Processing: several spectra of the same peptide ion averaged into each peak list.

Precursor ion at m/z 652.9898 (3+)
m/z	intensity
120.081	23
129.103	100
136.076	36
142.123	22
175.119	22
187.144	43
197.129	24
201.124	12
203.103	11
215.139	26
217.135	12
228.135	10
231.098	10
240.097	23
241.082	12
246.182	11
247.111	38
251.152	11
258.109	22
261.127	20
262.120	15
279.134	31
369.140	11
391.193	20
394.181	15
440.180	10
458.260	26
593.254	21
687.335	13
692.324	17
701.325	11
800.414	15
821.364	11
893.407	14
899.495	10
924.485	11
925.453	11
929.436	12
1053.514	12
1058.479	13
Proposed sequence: IHFTSDLDEVLNDPDVK
Match confidence: firm
Modifications: none
Chemical formula: C86H133N21O31
Intensity explained: 30%
Bonds covered: 8 of 16
Stretches of unproven order: I1-H2, F3-D6, L7-D8, N12-D13, P14-D15, V16-K17
Interpreted peaks: 129.103 (y1-H2O+); 458.260 (y4+); 120.081 (immonium F); 800.414 (y7+); 687.335 (y6+); 1058.479 (b9+); 929.436 (b8+); 246.182 (y2+); 251.152 (b2+); 701.325 (b6+)

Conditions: The sample derives from Escherichia coli. Fragmentation mode: HCD.